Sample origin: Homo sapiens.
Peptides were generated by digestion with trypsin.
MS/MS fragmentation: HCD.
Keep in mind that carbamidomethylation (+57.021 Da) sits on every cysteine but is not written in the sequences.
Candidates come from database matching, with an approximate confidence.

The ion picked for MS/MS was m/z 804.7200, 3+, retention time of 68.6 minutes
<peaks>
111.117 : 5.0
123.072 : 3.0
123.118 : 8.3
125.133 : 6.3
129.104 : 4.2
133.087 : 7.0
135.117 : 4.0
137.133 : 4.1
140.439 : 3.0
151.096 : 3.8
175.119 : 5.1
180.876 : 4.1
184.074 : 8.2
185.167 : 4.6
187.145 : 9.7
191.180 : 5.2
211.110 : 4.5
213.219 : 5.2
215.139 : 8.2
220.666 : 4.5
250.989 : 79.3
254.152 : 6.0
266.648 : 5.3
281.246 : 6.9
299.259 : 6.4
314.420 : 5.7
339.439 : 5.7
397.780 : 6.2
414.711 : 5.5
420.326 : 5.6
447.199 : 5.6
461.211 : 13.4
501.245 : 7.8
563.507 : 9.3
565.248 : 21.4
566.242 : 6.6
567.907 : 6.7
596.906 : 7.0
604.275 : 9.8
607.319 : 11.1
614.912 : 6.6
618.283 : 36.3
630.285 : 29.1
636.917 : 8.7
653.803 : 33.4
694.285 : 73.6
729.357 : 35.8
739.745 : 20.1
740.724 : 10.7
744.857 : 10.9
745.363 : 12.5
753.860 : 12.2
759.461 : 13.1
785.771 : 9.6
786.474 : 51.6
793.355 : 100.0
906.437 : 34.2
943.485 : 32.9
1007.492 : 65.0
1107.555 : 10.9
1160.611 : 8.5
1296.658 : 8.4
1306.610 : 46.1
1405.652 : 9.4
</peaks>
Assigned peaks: 175.12: y_1 +R, 565.25: y_4 +DM(ox)Q, 694.29: y_5 +E, 793.36: y_6 +V, 906.44: y_7 +L, 1007.49: y_8 +T, 607.32: b_5, 618.28: b_11^2, 1306.61: b_12 +A, 653.80: b_12^2, 1405.65: b_13 +V, 753.86: b_14^2 +T, 501.25: y_4-CH4SO, 630.29: y_5-CH4SO, 729.36: y_6-CH4SO, 943.49: y_8-CH4SO, 211.11: b_2-NH3, 744.86: b_14-H2O^2, 187.15: int(TL-CO), 215.14: int(TL), 745.36: b_14-H2O^2+i
Plausible peptides: {"VQELHPESGEEAVTLVEDM(ox)QR": "probable, 90%"}
Formula: C100H162N28O39S
Explained intensity: 59%
Bond coverage: 9 of 20
Species: Homo sapiens
Precursor neutral mass: 2411.138 Da
Order taken from the database: V1-H5, P6-E11, D18-Q20